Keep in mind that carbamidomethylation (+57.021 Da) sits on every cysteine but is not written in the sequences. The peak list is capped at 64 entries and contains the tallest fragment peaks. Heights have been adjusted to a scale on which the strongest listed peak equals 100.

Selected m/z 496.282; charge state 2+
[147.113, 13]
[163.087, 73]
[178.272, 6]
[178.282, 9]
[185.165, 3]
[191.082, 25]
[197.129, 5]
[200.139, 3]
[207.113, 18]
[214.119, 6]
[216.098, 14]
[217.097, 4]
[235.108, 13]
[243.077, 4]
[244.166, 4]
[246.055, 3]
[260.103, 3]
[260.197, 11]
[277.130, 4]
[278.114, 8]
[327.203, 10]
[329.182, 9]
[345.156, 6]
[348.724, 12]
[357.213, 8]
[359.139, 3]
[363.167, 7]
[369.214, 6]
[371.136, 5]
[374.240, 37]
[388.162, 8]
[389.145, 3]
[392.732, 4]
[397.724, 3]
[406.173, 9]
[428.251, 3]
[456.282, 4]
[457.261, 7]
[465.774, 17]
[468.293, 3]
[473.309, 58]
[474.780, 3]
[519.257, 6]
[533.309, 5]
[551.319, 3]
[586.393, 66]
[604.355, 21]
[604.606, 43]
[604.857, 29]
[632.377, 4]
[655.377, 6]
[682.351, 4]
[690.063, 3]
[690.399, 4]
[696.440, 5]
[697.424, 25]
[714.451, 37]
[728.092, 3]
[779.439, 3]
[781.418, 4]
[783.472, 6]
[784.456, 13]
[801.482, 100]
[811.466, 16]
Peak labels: [(147.11, "y1"), (163.09, "a1"), (191.08, "b1"), (214.12, "int(VN)"), (216.10, "int(SQ)"), (260.10, "b2-H2O"), (260.20, "y2"), (278.11, "b2"), (327.20, "int(IVN)"), (329.18, "int(SQI)"), (357.21, "y3-NH3"), (374.24, "y3"), (388.16, "b3-H2O"), (389.15, "b3-NH3"), (392.73, "y7-NH3 2+"), (406.17, "b3"), (428.25, "int(SQIV)"), (456.28, "y4-NH3"), (473.31, "y4"), (519.26, "b4"), (586.39, "y5"), (697.42, "y6-NH3"), (714.45, "y6"), (783.47, "y7-H2O"), (784.46, "y7-NH3"), (801.48, "y7")]
Assignment: (carb)-FSQIVNLK
P(correct): 0.85
Alternatives: something unlisted, probability 0.15
Modified residues: carbamylation on the N-terminus | Calculated mass: 990.5498 Da | Measured neutral mass: 990.549 Da | Order not fixed by the main ion series: none

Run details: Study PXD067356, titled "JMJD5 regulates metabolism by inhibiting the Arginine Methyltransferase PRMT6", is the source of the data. Organisms in this study: Homo sapiens and Mus musculus. Sample details: genotype: JMJD5 catalytically dead mutant. Digestion of the proteins employed trypsin. How were the spectra acquired? On Orbitrap Fusion Lumos, using HCD.